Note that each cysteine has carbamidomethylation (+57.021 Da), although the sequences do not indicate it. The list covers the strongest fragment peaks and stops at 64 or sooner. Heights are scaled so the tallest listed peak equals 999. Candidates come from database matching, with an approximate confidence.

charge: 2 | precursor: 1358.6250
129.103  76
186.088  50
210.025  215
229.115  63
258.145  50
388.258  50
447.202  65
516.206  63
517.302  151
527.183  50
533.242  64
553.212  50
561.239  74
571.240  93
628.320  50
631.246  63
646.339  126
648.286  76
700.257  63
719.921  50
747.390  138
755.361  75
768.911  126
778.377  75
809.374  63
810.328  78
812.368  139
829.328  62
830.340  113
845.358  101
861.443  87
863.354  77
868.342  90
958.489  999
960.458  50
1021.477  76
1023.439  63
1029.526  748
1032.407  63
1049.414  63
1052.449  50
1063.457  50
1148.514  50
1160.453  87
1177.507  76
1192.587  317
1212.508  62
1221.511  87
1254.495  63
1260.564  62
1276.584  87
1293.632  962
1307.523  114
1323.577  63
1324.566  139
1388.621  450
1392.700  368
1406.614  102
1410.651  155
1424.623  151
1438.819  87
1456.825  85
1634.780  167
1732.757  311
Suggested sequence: GQFNNSSQGEQFVTYAPNTEELQK
Probability correct: 0.99
PTMs: none
Precursor error: -2.1 ppm
Share of listed intensity explained: 61%
Bond coverage: 17 of 23
Organism: Bacillus thuringiensis
Order not fixed by the main ion series: G1-Q2, F3-N4, S7-Q8, G9-E10, L22-K24
Matched peaks:
y(8)	958.489
y(11)	1293.632
y(9)	1029.526
y(12)	1392.700
y(10)	1192.587
y(4)	517.302
b(12)	1324.566
y(6)	747.390
y(5)	646.339
b(12)-NH3	1307.523
b(13)-NH3	1406.614
b(8)-H2O	845.358
internal PNTEE	571.240
b(11)-NH3	1160.453
y(11)-NH3	1276.584
y(7)	861.443
b(8)	863.354
b(6)	648.286
y(1)-H2O	129.103
b(11)	1177.507
b(5)	561.239
b(4)	447.202
b(6)-NH3	631.246
b(10)-NH3	1032.407
b(10)	1049.414
b(2)	186.088
y(2)-NH3	258.145
y(3)	388.258
y(5)-H2O	628.320

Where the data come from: Biological source: Bacillus thuringiensis. Proteolysis: trypsin. The peptides were measured on TripleTOF 6600.